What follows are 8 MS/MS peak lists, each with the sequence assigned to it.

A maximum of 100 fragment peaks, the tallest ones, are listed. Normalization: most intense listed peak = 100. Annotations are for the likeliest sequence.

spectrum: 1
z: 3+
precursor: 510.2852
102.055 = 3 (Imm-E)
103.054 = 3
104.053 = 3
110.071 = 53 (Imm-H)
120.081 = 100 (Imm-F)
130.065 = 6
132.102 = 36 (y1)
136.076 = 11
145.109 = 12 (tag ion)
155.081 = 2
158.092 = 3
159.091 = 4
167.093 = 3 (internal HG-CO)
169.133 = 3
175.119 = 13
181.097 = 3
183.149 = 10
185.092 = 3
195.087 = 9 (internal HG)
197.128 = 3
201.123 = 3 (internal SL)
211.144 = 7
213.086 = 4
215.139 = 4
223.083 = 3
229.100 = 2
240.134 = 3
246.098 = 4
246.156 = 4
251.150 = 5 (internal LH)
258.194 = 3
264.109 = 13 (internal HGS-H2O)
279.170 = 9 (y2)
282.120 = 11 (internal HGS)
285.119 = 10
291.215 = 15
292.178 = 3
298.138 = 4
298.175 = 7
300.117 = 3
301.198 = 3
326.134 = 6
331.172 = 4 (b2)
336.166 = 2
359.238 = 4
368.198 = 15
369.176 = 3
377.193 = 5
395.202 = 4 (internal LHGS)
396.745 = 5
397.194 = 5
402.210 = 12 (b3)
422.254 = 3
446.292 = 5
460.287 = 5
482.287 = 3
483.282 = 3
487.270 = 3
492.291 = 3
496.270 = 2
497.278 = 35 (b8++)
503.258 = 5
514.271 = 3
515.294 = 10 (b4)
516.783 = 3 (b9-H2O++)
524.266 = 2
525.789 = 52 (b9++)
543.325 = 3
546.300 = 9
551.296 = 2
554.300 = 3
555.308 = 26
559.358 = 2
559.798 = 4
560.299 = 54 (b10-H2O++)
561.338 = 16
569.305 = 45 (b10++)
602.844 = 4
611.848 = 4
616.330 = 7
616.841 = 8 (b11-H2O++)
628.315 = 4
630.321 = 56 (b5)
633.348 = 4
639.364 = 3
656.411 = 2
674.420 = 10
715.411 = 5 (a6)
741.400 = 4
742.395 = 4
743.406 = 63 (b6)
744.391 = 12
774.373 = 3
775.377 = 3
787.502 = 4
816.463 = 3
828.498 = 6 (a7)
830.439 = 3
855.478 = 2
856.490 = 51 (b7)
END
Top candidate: (+144.10)-GEALDLLHGSLFL - very strong
Chemical formula: C68[13C]3H113N16[15N]O20
Error: -5.3 ppm
Bonds covered: 11 of 12
Taxon: Mus musculus
Neutral mass: 1527.834 Da
Cleavage: one end was not made by the enzyme

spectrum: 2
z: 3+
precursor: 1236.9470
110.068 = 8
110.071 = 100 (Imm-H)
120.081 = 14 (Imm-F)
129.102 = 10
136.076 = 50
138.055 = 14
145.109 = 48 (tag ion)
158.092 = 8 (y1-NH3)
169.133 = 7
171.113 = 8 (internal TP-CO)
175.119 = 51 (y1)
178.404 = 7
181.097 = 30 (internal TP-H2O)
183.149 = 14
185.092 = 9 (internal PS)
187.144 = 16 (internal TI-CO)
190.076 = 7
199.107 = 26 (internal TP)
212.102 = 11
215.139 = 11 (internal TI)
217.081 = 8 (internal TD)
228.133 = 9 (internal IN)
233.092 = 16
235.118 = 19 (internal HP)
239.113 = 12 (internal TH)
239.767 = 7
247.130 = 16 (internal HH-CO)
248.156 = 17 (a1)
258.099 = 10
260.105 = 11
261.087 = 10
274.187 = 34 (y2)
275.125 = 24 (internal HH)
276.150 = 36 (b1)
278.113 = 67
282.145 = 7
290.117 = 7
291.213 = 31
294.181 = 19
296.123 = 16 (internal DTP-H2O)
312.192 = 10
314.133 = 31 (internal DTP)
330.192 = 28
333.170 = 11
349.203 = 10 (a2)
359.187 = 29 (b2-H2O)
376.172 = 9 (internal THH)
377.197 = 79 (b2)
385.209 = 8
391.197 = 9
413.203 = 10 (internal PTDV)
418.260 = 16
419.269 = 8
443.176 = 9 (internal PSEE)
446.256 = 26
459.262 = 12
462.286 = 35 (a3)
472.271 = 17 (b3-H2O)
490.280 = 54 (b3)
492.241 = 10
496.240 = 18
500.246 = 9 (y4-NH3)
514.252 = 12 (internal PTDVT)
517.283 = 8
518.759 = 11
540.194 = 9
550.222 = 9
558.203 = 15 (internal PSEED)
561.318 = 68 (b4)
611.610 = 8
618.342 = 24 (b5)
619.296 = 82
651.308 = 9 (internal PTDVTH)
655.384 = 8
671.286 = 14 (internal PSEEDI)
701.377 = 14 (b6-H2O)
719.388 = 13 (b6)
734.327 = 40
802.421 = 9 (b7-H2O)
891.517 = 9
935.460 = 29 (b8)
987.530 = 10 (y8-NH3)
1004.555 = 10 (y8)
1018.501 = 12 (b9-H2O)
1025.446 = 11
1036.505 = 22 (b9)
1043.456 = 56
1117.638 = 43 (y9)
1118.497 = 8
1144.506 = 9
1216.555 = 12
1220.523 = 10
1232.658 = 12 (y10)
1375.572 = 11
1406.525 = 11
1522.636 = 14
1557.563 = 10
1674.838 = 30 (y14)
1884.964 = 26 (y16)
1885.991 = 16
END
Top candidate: (+144.10)-MTIAGTTDTPTDVTHHPIPSEEDINFILNEVR isolated at M+1 - very strong
Chemical formula: C158[13C]3H255N42[15N]O55S
Bonds covered: 15 of 31
Taxon: Mus musculus
Neutral mass: 3707.819 Da (M+1 peak)

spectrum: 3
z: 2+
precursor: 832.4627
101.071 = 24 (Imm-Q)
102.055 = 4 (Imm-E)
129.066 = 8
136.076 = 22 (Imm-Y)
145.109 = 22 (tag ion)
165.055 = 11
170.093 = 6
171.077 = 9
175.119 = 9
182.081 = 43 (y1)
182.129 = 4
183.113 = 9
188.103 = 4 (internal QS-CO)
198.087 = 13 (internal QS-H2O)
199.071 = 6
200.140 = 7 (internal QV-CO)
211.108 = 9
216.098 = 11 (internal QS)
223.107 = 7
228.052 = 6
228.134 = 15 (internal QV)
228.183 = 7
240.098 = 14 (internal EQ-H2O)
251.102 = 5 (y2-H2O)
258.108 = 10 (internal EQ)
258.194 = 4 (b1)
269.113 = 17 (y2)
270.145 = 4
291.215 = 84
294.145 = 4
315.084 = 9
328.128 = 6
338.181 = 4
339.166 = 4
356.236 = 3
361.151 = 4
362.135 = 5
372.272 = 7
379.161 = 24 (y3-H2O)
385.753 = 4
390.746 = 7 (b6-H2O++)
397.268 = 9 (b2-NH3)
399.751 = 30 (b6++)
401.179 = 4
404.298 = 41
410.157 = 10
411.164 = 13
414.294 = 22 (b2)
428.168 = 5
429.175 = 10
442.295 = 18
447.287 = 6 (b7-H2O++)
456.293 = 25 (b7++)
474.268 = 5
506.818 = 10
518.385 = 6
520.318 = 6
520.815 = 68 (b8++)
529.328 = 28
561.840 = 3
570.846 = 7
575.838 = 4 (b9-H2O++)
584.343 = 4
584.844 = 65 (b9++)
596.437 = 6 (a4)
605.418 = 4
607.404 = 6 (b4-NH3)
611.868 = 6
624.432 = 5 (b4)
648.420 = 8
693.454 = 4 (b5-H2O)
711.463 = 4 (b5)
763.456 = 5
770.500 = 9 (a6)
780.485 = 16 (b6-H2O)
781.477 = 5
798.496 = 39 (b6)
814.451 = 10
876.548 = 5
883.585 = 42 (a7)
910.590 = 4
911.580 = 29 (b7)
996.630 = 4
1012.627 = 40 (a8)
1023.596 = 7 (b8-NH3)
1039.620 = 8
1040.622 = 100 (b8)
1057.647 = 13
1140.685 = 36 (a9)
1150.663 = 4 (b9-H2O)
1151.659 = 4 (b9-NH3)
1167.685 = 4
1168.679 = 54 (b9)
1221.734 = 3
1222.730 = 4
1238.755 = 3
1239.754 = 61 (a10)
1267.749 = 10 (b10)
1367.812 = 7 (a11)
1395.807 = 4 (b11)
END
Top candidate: (+144.10)-IRPISSIEQVQSY - very strong
Chemical formula: C71[13C]3H122N19[15N]O23
Error: +2.7 ppm
Bonds covered: 11 of 12
Taxon: Mus musculus
Neutral mass: 1662.911 Da
Cleavage: one end was not made by the enzyme

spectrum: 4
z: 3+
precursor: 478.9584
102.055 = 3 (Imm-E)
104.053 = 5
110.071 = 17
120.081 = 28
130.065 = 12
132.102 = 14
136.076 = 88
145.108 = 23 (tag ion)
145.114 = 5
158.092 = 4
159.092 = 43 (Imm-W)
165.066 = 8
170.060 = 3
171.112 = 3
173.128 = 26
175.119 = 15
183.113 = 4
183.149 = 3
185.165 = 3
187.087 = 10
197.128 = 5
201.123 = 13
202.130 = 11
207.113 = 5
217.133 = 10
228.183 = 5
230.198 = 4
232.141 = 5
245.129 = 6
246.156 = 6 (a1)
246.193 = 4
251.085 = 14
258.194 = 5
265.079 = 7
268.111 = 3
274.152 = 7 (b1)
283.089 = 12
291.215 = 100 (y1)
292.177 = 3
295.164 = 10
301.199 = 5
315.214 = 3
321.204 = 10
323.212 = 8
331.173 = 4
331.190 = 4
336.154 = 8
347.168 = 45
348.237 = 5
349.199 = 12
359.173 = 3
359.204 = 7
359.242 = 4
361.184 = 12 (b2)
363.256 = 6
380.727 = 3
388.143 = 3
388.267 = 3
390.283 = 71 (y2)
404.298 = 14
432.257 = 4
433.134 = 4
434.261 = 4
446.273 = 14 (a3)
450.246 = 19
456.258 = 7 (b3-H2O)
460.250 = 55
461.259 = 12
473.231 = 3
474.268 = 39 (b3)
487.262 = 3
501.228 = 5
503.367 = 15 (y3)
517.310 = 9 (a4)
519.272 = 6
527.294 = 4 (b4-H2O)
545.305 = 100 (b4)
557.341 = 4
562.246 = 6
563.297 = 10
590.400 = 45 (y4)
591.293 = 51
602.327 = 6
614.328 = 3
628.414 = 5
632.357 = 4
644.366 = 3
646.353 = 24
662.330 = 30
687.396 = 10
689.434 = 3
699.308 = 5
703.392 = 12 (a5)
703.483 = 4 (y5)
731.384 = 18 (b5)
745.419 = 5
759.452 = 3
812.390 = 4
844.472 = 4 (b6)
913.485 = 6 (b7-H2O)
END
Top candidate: (+144.10)-ESLAWLSLVK(+144.10) isolated at M+1 - very strong
Chemical formula: C62[13C]6H112N14[15N]2O17
Bonds covered: 9 of 9
Taxon: Mus musculus
Neutral mass: 1433.853 Da (M+1 peak)

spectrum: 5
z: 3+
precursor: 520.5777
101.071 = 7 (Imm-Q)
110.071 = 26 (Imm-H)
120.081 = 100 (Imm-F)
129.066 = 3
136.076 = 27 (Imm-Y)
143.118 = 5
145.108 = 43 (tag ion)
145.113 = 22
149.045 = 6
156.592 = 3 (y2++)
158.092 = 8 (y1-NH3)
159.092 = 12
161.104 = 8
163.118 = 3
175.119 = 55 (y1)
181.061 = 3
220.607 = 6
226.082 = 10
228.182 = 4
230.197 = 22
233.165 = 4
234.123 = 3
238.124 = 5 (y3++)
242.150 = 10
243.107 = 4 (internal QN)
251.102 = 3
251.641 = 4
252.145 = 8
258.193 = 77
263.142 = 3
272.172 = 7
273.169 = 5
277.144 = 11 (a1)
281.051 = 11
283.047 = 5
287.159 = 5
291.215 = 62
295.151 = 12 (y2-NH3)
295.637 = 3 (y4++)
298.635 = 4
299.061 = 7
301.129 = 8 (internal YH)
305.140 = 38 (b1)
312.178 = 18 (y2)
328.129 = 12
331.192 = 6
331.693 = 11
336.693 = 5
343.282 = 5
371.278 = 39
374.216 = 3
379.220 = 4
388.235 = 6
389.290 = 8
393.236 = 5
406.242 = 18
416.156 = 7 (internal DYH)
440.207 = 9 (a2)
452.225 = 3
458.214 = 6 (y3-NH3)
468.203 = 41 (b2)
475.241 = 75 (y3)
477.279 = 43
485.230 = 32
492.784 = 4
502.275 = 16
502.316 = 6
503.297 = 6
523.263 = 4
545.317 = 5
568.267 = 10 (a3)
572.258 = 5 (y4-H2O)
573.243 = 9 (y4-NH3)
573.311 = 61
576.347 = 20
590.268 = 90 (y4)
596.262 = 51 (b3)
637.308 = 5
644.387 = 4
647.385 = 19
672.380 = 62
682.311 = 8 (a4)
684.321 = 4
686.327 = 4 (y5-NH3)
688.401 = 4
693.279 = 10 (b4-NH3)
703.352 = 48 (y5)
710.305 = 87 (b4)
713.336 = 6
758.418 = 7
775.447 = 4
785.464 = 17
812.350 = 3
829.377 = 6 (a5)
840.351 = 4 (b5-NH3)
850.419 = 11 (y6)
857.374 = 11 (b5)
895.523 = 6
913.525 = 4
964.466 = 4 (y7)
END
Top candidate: (+144.10)-C(+57.02)YQNFLDYHR - very strong
Chemical formula: C67[13C]3H98N19[15N]O19S
Error: +0.2 ppm
Bonds covered: 9 of 9
Taxon: Mus musculus
Neutral mass: 1558.711 Da
Cleavage: one end was not made by the enzyme

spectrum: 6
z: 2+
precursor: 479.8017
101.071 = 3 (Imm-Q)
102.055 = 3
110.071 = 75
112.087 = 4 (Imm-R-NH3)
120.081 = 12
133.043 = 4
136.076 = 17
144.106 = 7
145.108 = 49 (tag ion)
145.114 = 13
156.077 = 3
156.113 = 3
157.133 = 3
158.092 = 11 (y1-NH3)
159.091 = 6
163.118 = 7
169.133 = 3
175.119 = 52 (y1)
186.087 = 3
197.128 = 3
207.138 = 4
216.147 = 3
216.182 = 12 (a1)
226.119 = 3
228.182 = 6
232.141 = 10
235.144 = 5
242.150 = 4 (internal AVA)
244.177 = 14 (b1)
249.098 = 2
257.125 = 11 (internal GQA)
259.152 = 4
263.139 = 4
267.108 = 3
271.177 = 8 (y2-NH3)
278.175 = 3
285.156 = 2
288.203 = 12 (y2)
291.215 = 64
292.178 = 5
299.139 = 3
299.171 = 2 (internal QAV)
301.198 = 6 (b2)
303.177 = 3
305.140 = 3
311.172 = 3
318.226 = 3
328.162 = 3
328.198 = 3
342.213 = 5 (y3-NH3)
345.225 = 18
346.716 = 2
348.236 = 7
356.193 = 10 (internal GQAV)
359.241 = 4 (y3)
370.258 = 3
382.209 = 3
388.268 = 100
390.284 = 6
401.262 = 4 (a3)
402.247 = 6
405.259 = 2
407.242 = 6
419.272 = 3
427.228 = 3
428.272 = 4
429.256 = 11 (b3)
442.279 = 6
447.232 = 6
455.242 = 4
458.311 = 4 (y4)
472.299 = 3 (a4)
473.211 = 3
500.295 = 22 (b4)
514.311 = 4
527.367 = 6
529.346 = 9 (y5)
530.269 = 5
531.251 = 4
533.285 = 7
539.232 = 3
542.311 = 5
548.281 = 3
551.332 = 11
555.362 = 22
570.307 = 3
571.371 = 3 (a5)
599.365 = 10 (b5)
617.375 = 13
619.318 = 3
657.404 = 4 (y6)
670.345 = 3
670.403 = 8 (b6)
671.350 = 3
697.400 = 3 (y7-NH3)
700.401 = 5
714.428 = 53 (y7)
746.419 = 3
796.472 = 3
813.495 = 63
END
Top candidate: (+144.10)-VGQAVALR isolated at M+1 - very strong
Chemical formula: C39[13C]3H76N13[15N]O11
Bonds covered: 7 of 7
Taxon: Mus musculus
Neutral mass: 957.589 Da (M+1 peak)

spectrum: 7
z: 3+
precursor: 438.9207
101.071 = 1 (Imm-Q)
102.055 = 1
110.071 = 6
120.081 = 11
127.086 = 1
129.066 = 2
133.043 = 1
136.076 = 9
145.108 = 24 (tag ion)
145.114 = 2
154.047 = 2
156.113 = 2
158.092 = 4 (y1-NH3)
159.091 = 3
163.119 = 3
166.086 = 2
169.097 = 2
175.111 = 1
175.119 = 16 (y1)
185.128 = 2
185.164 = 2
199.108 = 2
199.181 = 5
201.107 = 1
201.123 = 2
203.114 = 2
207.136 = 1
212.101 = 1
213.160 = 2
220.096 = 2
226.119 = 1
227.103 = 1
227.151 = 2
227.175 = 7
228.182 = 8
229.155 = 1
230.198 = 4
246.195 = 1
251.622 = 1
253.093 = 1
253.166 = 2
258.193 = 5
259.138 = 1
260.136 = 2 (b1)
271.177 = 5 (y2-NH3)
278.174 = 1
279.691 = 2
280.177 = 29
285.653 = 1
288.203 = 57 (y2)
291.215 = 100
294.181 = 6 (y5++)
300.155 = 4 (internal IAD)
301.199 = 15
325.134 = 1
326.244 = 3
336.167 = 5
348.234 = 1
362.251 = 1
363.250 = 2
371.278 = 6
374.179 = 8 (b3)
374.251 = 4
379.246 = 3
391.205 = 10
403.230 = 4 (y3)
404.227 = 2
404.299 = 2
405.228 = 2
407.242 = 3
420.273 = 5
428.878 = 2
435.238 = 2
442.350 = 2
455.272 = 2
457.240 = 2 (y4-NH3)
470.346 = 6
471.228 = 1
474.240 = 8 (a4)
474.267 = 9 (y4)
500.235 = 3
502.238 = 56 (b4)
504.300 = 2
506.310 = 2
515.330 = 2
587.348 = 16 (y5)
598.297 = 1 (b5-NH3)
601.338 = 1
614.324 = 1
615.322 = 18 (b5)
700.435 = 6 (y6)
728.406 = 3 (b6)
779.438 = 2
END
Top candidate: (+144.10)-N(+0.98)GGQILIADLR - very strong
Chemical formula: C54[13C]3H99N16[15N]O18
Error: -1.7 ppm
Bonds covered: 9 of 10
Taxon: Mus musculus
Neutral mass: 1313.740 Da

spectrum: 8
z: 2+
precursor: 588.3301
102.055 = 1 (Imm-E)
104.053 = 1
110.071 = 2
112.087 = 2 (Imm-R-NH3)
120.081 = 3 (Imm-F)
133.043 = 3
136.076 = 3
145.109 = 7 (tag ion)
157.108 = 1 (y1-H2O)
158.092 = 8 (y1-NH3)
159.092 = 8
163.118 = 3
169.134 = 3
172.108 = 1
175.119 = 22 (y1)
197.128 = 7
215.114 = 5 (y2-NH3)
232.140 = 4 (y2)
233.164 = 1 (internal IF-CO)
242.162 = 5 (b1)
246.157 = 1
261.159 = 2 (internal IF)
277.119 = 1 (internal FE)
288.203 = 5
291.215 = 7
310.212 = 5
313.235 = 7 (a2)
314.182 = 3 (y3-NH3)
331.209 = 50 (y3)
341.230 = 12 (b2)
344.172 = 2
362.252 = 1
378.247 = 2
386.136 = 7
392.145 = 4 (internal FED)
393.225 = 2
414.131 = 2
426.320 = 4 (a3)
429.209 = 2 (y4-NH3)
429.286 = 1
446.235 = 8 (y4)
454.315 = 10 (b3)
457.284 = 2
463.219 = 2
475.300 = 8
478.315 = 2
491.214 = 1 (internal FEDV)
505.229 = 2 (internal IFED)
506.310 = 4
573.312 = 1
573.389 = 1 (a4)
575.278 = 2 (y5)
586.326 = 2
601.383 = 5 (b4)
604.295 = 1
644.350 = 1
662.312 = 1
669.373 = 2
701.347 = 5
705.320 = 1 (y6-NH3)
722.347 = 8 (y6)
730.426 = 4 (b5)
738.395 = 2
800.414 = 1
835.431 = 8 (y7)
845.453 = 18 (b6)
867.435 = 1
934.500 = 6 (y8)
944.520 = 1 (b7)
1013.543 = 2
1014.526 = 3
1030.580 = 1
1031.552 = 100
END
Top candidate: (+144.10)-PVIFEDVGR - very strong
Chemical formula: C51[13C]3H86N13[15N]O15
Error: -1.0 ppm
Bonds covered: 8 of 8
Taxon: Mus musculus
Neutral mass: 1174.646 Da

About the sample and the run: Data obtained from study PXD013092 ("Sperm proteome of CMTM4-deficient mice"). Source species: Mus musculus. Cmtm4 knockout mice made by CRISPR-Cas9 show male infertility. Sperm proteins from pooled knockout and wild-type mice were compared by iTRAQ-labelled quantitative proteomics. Experimental condition: material: sperm; itraq mix: Cmtm4 knockout and wild type. Digestion: trypsin. Instrument of acquisition: Q Exactive.